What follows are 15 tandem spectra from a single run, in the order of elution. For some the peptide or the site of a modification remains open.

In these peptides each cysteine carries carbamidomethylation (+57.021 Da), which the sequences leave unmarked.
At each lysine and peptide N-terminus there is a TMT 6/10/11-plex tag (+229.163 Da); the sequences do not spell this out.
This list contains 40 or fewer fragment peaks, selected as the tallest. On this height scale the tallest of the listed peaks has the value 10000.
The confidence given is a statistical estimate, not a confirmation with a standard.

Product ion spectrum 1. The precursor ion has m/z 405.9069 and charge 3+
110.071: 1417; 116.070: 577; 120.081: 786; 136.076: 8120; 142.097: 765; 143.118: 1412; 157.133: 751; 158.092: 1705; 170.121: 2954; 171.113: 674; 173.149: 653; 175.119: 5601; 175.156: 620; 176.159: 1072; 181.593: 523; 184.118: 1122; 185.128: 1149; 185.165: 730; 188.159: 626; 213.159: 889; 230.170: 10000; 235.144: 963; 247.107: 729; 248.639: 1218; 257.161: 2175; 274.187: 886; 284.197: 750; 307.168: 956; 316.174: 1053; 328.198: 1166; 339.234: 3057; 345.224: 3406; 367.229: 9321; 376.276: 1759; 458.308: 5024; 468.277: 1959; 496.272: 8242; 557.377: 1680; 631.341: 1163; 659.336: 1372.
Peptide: HEYVLAVR (very strong)
Mods: only the fixed ones; Precursor mass error: +1.2 ppm; Explained intensity: 84%; Bond coverage: 7 of 7; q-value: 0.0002; Measured neutral mass: 1214.699 Da; Stretches of unproven order: none
Matched peaks: 110.071 is immonium H; 136.076 is immonium Y; 143.118 is internal AV-CO; 157.133 is internal LA-CO; 158.092 is y1-NH3; 171.113 is internal AV; 175.119 is y1; 184.118 is b1^2+; 185.128 is internal LA; 185.165 is internal VL-CO; 213.159 is internal VL; 230.170 is cleaved tag; 248.639 is b2^2+; 257.161 is y2-NH3; 274.187 is y2; 284.197 is internal VLA; 328.198 is y3-NH3; 339.234 is a1; 345.224 is y3; 367.229 is b1; 458.308 is y4; 468.277 is a2; 496.272 is b2; 557.377 is y5; 631.341 is a3; 659.336 is b3

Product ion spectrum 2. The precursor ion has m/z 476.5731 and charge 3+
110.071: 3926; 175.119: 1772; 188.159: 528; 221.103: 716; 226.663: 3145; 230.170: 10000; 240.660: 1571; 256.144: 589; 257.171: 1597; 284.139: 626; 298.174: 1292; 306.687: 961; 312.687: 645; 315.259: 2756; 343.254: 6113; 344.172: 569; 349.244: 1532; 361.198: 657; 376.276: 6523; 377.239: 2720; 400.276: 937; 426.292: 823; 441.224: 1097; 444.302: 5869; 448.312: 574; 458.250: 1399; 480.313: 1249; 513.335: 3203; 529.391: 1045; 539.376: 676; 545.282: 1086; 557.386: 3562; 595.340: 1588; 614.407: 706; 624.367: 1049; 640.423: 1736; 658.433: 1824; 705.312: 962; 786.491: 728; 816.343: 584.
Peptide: LHDQCSPWR (very strong)
Mods: only the fixed ones; Precursor mass error: -0.3 ppm; Explained intensity: 46%; Bond coverage: 8 of 8; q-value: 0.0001; Measured neutral mass: 1426.697 Da; Stretches of unproven order: none
Matched peaks: 110.071 is immonium H; 175.119 is y1; 230.170 is cleaved tag; 240.660 is b2^2+; 298.174 is b3^2+; 315.259 is a1; 343.254 is b1; 344.172 is y2-NH3; 361.198 is y2; 441.224 is y3-NH3; 458.250 is y3; 480.313 is b2; 545.282 is y4; 595.340 is b3; 705.312 is y5; 816.343 is y6-NH3

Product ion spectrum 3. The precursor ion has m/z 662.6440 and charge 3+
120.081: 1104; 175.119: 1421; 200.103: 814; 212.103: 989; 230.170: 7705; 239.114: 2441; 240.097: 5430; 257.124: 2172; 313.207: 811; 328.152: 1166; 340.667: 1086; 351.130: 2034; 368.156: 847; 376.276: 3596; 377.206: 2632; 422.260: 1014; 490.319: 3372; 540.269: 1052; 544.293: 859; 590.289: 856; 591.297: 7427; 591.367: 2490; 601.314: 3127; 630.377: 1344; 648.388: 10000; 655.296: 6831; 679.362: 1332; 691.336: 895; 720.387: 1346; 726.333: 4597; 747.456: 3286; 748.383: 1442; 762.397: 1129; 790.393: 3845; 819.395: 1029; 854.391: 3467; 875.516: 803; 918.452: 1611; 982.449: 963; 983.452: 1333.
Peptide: GEQGFM(ox)GNTGATGSVGDR (strong)
Mods: oxidation on M6; Precursor mass error: -0.5 ppm; Explained intensity: 20%; Bond coverage: 7 of 17; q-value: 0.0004; Measured neutral mass: 1984.910 Da; Stretches of unproven order: G1-Q3, M6-T9, G10-A11, G13-D17
Matched peaks: 120.081 is immonium F; 175.119 is y1; 230.170 is cleaved tag; 544.293 is b3; 590.289 is y6; 601.314 is b4; 691.336 is y7; 720.387 is a5; 748.383 is b5; 819.395 is y9
Likely also present: M(ox)YDAQQQQVGTNK, 3+, precursor 662.34. Ions: 376.276 is y1; 490.319 is y2; 540.269 is b2; 591.367 is y3; 648.388 is y4; 655.296 is b3; 726.333 is b4; 747.456 is y5; 854.391 is b5; 875.516 is y6; 982.449 is b6

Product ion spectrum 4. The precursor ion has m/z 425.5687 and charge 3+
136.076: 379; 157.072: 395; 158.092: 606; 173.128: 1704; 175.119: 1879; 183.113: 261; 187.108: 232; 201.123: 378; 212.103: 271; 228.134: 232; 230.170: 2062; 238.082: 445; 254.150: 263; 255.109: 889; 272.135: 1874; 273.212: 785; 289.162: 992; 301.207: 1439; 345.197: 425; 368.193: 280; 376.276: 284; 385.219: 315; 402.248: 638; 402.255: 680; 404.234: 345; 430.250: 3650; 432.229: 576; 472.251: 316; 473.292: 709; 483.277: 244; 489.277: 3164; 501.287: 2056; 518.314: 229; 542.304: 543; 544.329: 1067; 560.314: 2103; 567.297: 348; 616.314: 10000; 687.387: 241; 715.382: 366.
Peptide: AEADVASLNR (very strong)
Mods: only the fixed ones; Precursor mass error: +1.1 ppm; Explained intensity: 85%; Bond coverage: 9 of 9; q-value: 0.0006; Measured neutral mass: 1273.684 Da; Stretches of unproven order: none
Matched peaks: 158.092 is y1-NH3; 173.128 is internal SL-CO; 175.119 is y1; 183.113 is internal SL-H2O; 201.123 is internal SL; 228.134 is internal LN; 230.170 is cleaved tag; 272.135 is y2-NH3; 273.212 is a1; 289.162 is y2; 301.207 is b1; 385.219 is y3-NH3; 402.248 is y3; 402.255 is a2; 430.250 is b2; 472.251 is y4-NH3; 473.292 is a3; 483.277 is b3-H2O; 489.277 is y4; 501.287 is b3; 542.304 is y5-H2O; 560.314 is y5; 616.314 is b4; 687.387 is a5; 715.382 is b5

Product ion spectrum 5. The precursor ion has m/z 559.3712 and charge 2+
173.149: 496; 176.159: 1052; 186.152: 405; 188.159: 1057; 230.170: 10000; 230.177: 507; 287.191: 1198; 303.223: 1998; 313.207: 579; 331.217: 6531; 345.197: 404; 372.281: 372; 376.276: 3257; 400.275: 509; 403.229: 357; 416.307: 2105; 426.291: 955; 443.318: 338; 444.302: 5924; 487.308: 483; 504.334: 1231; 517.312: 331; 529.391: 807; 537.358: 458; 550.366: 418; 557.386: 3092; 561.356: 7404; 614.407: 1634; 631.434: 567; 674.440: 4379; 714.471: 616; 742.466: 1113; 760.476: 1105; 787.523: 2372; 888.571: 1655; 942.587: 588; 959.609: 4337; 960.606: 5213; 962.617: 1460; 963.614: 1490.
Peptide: TLLGAGK (weak) / TLGLAGK (very weak)
The order of two neighbouring residues is in doubt.
Measured neutral mass: 1116.728 Da
Matched peaks under the best match: 230.170 is cleaved tag; 303.223 is a1; 331.217 is b1; 376.276 is y1; 416.307 is a2; 426.291 is b2-H2O; 444.302 is b2; 487.308 is y3-NH3; 504.334 is y3; 529.391 is a3; 550.366 is prec-H2O^2+; 557.386 is b3; 561.356 is y4; 614.407 is b4; 674.440 is y5; 714.471 is a6; 742.466 is b6; 787.523 is y6

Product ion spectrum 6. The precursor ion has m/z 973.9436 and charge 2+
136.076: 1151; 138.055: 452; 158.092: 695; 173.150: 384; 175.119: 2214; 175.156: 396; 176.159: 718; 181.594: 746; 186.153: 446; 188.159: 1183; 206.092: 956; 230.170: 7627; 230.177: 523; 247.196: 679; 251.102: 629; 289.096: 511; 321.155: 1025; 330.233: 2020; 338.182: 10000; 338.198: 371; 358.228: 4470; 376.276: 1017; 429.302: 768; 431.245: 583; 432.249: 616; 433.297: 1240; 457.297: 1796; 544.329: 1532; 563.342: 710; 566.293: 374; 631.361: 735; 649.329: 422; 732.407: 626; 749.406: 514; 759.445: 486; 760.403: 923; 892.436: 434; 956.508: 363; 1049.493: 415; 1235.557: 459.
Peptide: QVSSECQGEM(ox)LDYR (very strong)
Mods: oxidation on M10; Precursor mass error: +0.7 ppm; Explained intensity: 72%; Bond coverage: 8 of 13; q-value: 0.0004; Measured neutral mass: 1945.873 Da; Stretches of unproven order: C6-M10, L11-D12
Matched peaks: 136.076 is immonium Y; 158.092 is y1-NH3; 175.119 is y1; 230.170 is cleaved tag; 289.096 is internal CQ; 321.155 is y2-NH3; 330.233 is a1; 338.182 is y2; 358.228 is b1; 429.302 is a2; 457.297 is b2; 544.329 is b3; 566.293 is y4; 631.361 is b4; 649.329 is y5-CH4SO; 732.407 is a5; 760.403 is b5

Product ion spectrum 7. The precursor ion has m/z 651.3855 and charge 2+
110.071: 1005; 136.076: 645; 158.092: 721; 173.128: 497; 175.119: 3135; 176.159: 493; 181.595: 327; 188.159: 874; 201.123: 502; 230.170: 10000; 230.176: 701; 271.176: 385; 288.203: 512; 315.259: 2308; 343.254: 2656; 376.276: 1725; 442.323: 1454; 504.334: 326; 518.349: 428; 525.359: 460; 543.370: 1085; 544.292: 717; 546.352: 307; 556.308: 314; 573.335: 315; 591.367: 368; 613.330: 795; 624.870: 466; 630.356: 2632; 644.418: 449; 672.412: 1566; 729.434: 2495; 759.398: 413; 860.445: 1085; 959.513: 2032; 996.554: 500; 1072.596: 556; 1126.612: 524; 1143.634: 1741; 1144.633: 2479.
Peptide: IVTEGPTSLR (very strong)
Mods: only the fixed ones; Precursor mass error: +0.8 ppm; Explained intensity: 73%; Bond coverage: 7 of 9; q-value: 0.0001; Measured neutral mass: 1300.756 Da; Stretches of unproven order: P6-S8
Matched peaks: 158.092 is y1-NH3; 173.128 is internal VT-CO; 175.119 is y1; 201.123 is internal VT; 230.170 is cleaved tag; 271.176 is y2-NH3; 288.203 is y2; 315.259 is a1; 343.254 is b1; 442.323 is b2; 525.359 is b3-H2O; 543.370 is b3; 556.308 is y5-NH3; 573.335 is y5; 613.330 is y6-NH3; 630.356 is y6; 644.418 is a4; 672.412 is b4; 729.434 is b5; 759.398 is y7; 860.445 is y8; 959.513 is y9; 996.554 is b8-H2O

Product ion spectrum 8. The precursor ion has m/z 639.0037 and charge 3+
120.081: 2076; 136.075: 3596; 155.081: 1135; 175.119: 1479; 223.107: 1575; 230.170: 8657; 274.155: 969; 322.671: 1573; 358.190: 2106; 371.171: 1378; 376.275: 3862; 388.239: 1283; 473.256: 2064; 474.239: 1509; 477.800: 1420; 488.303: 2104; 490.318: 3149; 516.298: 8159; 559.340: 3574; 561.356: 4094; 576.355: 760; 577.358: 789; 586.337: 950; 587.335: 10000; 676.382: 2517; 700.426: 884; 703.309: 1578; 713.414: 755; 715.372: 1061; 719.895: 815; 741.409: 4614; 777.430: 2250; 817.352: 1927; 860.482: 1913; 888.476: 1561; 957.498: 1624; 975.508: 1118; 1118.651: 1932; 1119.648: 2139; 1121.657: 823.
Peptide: TGQAPGFSYTDANK (very strong)
Mods: only the fixed ones; Precursor mass error: +0.2 ppm; Explained intensity: 71%; Bond coverage: 11 of 13; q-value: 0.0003; Measured neutral mass: 1913.989 Da; Stretches of unproven order: T1-G2, P5-G6
Matched peaks: 120.081 is immonium F; 136.075 is immonium Y; 155.081 is internal PG; 230.170 is cleaved tag; 376.275 is y1; 388.239 is b2; 488.303 is a3; 490.318 is y2; 516.298 is b3; 559.340 is a4; 561.356 is y3; 587.335 is b4; 676.382 is y4; 713.414 is a6; 741.409 is b6; 777.430 is y5; 860.482 is a7; 888.476 is b7; 957.498 is b8-H2O; 975.508 is b8

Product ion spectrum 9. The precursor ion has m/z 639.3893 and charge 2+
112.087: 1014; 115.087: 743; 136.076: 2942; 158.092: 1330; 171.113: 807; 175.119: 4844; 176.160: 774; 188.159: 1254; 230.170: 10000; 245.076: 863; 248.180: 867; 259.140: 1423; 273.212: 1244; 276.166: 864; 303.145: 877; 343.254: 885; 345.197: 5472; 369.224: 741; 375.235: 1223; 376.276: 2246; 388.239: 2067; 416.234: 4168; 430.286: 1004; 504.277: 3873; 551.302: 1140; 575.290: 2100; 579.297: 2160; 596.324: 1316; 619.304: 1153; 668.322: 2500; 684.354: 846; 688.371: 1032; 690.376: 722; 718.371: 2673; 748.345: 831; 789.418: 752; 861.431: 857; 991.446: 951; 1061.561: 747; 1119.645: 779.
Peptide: DLTETLK (strong)
Mods: only the fixed ones; Precursor mass error: -0.3 ppm; Explained intensity: 28%; Bond coverage: 4 of 6; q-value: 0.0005; Measured neutral mass: 1276.764 Da; Stretches of unproven order: L2-E4
Matched peaks: 230.170 is cleaved tag; 345.197 is b1; 376.276 is y1; 430.286 is a2; 688.371 is b4; 789.418 is b5
Likely also present: DAYRPTTDADKIEDEVTR, 4+, precursor 639.09. Ions: 175.119 is y1; 276.166 is y2; 375.235 is y3; 416.234 is b2; 504.277 is y4; 579.297 is b3; 619.304 is y5; 748.345 is y6; 861.431 is y7

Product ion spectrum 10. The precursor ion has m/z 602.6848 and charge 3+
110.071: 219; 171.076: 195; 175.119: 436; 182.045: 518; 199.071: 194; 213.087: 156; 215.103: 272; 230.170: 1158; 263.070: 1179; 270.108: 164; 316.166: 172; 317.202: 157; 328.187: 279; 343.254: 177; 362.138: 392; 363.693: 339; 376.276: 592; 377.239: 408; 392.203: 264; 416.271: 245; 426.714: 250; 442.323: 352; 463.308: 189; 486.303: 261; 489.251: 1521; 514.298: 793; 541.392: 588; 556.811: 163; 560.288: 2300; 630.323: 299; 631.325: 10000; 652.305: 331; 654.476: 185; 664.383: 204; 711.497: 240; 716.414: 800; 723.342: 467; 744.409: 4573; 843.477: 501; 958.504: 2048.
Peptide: LVVLGSSQESNSK (strong)
Mods: only the fixed ones; Precursor mass error: +1.4 ppm; Explained intensity: 11%; Bond coverage: 8 of 12; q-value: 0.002; Measured neutral mass: 1805.033 Da; Stretches of unproven order: S6-E9, S10-N11
Matched peaks: 230.170 is cleaved tag; 343.254 is b1; 376.276 is y1; 442.323 is b2; 463.308 is y2; 541.392 is b3; 654.476 is b4; 664.383 is y4; 711.497 is b5

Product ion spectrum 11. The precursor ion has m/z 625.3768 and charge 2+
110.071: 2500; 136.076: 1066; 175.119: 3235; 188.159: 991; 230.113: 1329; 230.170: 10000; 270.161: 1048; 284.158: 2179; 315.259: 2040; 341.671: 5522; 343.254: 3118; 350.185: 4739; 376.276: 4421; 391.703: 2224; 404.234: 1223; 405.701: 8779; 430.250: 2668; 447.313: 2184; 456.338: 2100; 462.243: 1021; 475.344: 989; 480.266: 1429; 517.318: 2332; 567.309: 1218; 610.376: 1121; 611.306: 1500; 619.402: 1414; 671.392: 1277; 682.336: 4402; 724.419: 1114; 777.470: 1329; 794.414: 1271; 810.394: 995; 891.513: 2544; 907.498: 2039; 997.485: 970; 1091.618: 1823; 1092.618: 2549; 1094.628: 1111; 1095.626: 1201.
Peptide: LIYTGNLAR (very strong)
Mods: only the fixed ones; Precursor mass error: -0.2 ppm; Explained intensity: 32%; Bond coverage: 6 of 8; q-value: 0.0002; Measured neutral mass: 1248.739 Da; Stretches of unproven order: T4-G5, L7-A8
Matched peaks: 136.076 is immonium Y; 175.119 is y1; 230.170 is cleaved tag; 315.259 is a1; 343.254 is b1; 456.338 is b2; 619.402 is b3; 777.470 is b5; 794.414 is y7; 891.513 is b6; 907.498 is y8
Likely also present: AEHDQLLLNYAK, 3+, precursor 625.02. Ions: 376.276 is y1; 430.250 is b2; 447.313 is y2; 567.309 is b3; 610.376 is y3; 682.336 is b4; 724.419 is y4; 810.394 is b5

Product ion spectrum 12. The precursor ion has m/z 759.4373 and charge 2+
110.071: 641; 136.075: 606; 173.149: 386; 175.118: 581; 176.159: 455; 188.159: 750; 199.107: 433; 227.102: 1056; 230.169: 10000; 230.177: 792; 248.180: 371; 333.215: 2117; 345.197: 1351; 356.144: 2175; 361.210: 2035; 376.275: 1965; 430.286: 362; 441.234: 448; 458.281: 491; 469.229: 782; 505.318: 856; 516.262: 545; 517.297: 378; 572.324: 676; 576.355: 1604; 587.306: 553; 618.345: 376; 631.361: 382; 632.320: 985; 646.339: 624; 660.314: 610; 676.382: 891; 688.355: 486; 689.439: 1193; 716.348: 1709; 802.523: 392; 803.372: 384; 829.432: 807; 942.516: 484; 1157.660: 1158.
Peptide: MPEEILAEK (very strong)
Mods: only the fixed ones; Precursor mass error: +1.6 ppm; Explained intensity: 66%; Bond coverage: 7 of 8; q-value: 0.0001; Measured neutral mass: 1516.860 Da; Stretches of unproven order: P2-E3
Matched peaks: 230.169 is cleaved tag; 333.215 is a1; 356.144 is internal PEE; 361.210 is b1; 376.275 is y1; 469.229 is internal PEEI; 505.318 is y2; 576.355 is y3; 587.306 is b3; 688.355 is a4; 689.439 is y4; 716.348 is b4; 802.523 is y5; 829.432 is b5; 942.516 is b6; 1157.660 is y8

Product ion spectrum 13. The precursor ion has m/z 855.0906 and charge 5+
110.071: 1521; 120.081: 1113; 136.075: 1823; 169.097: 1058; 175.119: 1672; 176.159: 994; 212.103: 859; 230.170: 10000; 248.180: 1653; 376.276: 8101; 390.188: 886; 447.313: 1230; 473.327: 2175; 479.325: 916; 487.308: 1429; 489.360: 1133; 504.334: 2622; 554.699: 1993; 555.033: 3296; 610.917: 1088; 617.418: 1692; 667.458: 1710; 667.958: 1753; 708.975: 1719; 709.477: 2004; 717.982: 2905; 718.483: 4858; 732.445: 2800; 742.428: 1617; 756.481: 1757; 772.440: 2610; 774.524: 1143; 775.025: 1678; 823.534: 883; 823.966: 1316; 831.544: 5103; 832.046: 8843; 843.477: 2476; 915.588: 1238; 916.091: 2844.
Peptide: RKPVLPALTINPAIAEGPSPTSEGASEANLVDLQK (strong)
Mods: only the fixed ones; Precursor mass error: +0.5 ppm; Explained intensity: 68%; Bond coverage: 10 of 34; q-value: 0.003; Measured neutral mass: 4270.417 Da; Stretches of unproven order: R1-A7, P12-A13, I14-V31
Matched peaks: 230.170 is cleaved tag; 376.276 is y1; 487.308 is y2-NH3; 504.334 is y2; 554.699 is b11^3+; 555.033 is b11^3+ isotope; 610.917 is b7^2+; 617.418 is y3; 667.458 is b8^2+; 667.958 is b8^2+ isotope; 708.975 is b9-H2O^2+; 709.477 is b9-H2O^2+ isotope; 717.982 is b9^2+; 718.483 is b9^2+ isotope; 732.445 is y4; 774.524 is b10^2+; 775.025 is b10^2+ isotope; 831.544 is b11^2+; 832.046 is b11^2+ isotope; 915.588 is b13^2+

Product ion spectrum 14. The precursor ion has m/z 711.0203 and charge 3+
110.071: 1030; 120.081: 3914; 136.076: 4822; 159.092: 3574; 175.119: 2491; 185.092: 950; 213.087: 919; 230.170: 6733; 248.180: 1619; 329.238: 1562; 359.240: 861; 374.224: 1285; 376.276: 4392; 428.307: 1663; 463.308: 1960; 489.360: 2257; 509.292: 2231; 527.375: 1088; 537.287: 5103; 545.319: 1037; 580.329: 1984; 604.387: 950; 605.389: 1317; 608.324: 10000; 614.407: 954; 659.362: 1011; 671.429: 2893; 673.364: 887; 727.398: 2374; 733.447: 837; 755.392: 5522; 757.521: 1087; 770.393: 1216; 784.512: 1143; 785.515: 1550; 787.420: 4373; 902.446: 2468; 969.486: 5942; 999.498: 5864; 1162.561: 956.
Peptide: SGYAFVDYPDQNWAIR (very strong)
Mods: only the fixed ones; Precursor mass error: +0.8 ppm; Explained intensity: 74%; Bond coverage: 12 of 15; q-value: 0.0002; Measured neutral mass: 2130.039 Da; Stretches of unproven order: S1-G2, V6-D7, A14-I15
Matched peaks: 120.081 is immonium F; 136.076 is immonium Y; 159.092 is immonium W; 175.119 is y1; 185.092 is internal PD-CO; 213.087 is internal PD; 230.170 is cleaved tag; 359.240 is y3; 374.224 is b2; 509.292 is a3; 537.287 is b3; 545.319 is y4; 580.329 is a4; 608.324 is b4; 659.362 is y5; 727.398 is a5; 755.392 is b5; 770.393 is y6-NH3; 787.420 is y6; 902.446 is y7; 969.486 is b7; 999.498 is y8; 1162.561 is y9
Likely also present: VVVSGLPPSGSWQDLK, 3+, precursor 709.75. Ions: 376.276 is y1; 428.307 is b2; 489.360 is y2; 527.375 is b3; 604.387 is y3; 614.407 is b4; 671.429 is b5; 784.512 is b6

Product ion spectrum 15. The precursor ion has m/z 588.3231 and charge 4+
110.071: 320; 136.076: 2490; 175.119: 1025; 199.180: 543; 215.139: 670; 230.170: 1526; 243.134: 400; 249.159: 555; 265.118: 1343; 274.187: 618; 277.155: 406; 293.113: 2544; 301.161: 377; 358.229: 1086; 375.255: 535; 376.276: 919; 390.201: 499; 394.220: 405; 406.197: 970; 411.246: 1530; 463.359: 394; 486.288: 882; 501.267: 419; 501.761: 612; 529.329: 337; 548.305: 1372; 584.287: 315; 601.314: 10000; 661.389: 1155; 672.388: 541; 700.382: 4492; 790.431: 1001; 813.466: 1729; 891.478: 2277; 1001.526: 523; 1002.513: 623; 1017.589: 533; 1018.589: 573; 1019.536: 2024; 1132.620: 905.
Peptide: QQDVIYELIQTELHHVR (very strong)
Mods: only the fixed ones; Precursor mass error: -0.5 ppm; Explained intensity: 90%; Bond coverage: 14 of 16; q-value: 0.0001; Measured neutral mass: 2349.263 Da; Stretches of unproven order: Y6-L8
Matched peaks: 110.071 is immonium H; 136.076 is immonium Y; 175.119 is y1; 215.139 is internal EL-CO; 230.170 is cleaved tag; 243.134 is internal EL; 249.159 is internal IY-CO; 265.118 is internal YE-CO; 274.187 is y2; 277.155 is internal IY; 293.113 is internal YE; 358.229 is b1; 394.220 is y3-NH3; 406.197 is internal IYE; 411.246 is y3; 486.288 is b2; 501.267 is y8-H2O^2+; 501.761 is y8-NH3^2+; 548.305 is y4; 584.287 is b3-NH3; 601.314 is b3; 661.389 is y5; 672.388 is a4; 700.382 is b4; 790.431 is y6; 813.466 is b5; 891.478 is y7; 1001.526 is y8-H2O; 1002.513 is y8-NH3; 1019.536 is y8; 1132.620 is y9

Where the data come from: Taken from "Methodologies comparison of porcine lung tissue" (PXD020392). organism=Sus scrofa domesticus. The study compares lung proteomes of control pigs and pigs that breathed hydrogen sulfide, using this as a test case for MS2, SPS-MS3 and real-time-search MS3 acquisition of TMT-labelled peptides. All conditions are pooled in one TMT 11-plex, so each run holds a mix of control and H2S samples and differs only in acquisition method. The sample: material: lung tissue; tmt mix: control and hydrogen sulfide inhalation lung samples; fraction: fraction 4. Proteins were cut into peptides with trypsin. The fragmentation method was HCD, and the measurements were made on Orbitrap Fusion Lumos.